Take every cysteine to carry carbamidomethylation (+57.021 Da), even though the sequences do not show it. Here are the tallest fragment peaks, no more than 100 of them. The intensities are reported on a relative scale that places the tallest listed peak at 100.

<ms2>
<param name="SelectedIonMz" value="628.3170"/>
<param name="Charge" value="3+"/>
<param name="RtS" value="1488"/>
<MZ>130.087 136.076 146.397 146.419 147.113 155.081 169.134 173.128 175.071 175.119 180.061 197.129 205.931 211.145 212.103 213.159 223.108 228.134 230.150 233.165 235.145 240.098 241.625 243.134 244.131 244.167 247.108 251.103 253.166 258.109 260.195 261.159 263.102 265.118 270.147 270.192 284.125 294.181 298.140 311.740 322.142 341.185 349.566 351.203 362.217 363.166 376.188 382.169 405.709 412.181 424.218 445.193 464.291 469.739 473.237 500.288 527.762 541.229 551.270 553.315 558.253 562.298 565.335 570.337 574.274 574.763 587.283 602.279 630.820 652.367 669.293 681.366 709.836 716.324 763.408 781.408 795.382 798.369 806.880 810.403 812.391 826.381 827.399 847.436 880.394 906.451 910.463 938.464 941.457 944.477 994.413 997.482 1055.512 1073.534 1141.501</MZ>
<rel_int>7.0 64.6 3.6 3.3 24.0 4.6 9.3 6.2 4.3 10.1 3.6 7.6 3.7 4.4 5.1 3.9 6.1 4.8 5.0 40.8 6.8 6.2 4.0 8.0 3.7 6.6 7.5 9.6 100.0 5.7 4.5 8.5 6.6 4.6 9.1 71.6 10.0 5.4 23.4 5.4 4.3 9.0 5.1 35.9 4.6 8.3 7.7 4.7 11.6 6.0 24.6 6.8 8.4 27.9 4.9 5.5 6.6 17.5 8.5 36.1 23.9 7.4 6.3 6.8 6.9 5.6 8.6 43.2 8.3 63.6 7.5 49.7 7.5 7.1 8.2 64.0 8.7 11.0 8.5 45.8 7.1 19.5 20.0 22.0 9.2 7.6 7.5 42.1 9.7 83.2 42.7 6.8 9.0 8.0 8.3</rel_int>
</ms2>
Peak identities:
ion	m/z
y1+ +K	147.113
y2+ +F	294.181
y3+ +G	351.203
y4+ +I	464.291
y5+ +T	565.335
y6+ +S	652.367
y7+ +E	781.408
y8+ +Y	944.477
y14++	806.880
b2+ +IR	270.192
b5+ +PGE	553.315
b6+ +Q	681.366
b6++	341.185
b7+ +E	810.403
b7++	405.709
b8+ +Q	938.464
b8++	469.739
b9++ +Y	551.270
b12++ +EST	709.836
y1-NH3+	130.087
y7-H2O+	763.408
y9-NH3+	1055.512
y9-H2O++	527.762
y14-NH3++	798.369
b2-NH3+	253.166
b3-H2O++	175.119
int(PG)	155.081
int(EQ-H2O)	240.098
int(EQ)	258.109
int(PGE)	284.125
int(PGEQ)	412.181
int(PGEQE)	541.229
immonium Y	136.076
Candidate: IRPGEQEQYESTIGFK at M+1, probability 90%
PTMs: none
Molecular formula: C83H128N22O28
Matched intensity: 59%
Protein match: Protein 4.1 (EPB41, P11171)
Location: 451-466
Taxon: Homo sapiens
Precursor neutral mass: 1881.929 Da (M+1 peak)
Residues the ladder does not order: I1-R2, P3-E5

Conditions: The biological source of the sample is Homo sapiens. Sample conditions: run type: fraction series; strain: Hep3B; material: cells; health: hepatocellular carcinoma; method: Q Exactive, data-dependent LC-MS/MS; fraction: fraction 1. For these spectra the fragmentation method was HCD.